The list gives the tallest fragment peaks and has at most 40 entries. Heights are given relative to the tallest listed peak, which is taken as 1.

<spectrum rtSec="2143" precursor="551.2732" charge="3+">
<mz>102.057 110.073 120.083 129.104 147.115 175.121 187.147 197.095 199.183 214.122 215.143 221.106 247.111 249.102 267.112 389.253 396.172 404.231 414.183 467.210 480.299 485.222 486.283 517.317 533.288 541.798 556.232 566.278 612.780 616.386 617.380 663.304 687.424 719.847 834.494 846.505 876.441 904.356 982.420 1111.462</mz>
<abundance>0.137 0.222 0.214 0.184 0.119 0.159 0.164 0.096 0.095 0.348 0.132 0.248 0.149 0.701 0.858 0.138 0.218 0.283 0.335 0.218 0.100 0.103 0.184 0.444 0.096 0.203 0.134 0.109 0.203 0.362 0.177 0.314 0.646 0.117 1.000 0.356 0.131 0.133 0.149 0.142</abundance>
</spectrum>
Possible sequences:
- VNITLEC(+57.02)TEC(+57.02)KER, 99%
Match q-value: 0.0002 | Observed mass: 1650.798 Da | Residues the ladder does not order: V1-N2, C7-E12
Assigned peaks:
102.057 → imm(E)
175.121 → y1
197.095 → b2-NH3
214.122 → b2
556.232 → y8²⁺
612.780 → y9²⁺
663.304 → y10²⁺
719.847 → y11²⁺
982.420 → y7
1111.462 → y8
Further peaks fit a co-eluting peptide: EHFAVIGTAR/2 at m/z 550.80, with b2 267.112, y4 404.231, b3 414.183, b4 485.222, y5 517.317, y6 616.386, y7 687.424, y8 834.494

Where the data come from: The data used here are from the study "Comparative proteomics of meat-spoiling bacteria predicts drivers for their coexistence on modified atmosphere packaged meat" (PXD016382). Proteolytic enzyme: trypsin. Data were collected with HCD fragmentation on Q Exactive HF-X.